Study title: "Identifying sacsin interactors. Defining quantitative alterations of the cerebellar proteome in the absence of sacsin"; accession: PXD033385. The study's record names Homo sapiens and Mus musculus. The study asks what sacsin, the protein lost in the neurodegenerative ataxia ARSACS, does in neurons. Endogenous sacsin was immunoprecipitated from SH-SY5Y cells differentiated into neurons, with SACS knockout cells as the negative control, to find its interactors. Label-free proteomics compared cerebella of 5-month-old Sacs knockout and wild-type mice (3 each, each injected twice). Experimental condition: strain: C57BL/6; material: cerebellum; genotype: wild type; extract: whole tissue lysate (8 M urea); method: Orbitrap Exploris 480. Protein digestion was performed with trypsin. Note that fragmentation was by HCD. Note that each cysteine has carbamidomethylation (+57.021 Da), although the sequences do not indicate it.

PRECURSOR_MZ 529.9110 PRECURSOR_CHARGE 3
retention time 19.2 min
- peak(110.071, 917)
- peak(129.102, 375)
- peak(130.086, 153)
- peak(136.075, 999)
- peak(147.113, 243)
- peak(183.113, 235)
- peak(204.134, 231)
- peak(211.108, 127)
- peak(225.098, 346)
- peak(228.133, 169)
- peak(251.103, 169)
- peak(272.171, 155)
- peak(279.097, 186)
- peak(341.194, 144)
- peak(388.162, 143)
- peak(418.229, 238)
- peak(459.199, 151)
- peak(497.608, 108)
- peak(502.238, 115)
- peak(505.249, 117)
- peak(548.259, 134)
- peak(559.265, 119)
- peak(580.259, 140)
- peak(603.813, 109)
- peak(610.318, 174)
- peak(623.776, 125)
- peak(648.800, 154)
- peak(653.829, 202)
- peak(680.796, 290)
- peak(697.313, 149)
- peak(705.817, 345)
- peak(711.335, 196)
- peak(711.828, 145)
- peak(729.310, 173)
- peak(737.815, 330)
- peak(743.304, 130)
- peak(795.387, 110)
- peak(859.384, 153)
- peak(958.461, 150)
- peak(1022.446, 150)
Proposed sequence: LNNSHYYHM(ox)AHGK (98%)
Formula: C69H98N22O20S
Explained intensity: 69%
Backbone bonds with an ion: 10 of 12
Specificity: one end was not made by the enzyme
Peak identities:
m/z 110.07: imm(H)
m/z 129.10: y1-H2O
m/z 130.09: y1-NH3
m/z 136.08: imm(Y)
m/z 147.11: y1
m/z 204.13: y2
m/z 211.11: b2-NH3
m/z 225.10: internal SH
m/z 228.13: b2
m/z 341.19: y3
m/z 388.16: internal SHY
m/z 548.26: b5-H2O
m/z 559.27: y5
m/z 580.26: y9++
m/z 623.78: y10++
m/z 648.80: y11-CH4SO++
m/z 680.80: y11++
m/z 705.82: y12-CH4SO++
m/z 729.31: y12-NH3++
m/z 737.82: y12++
m/z 795.39: y7-CH4SO
m/z 859.38: y7
m/z 1022.45: y8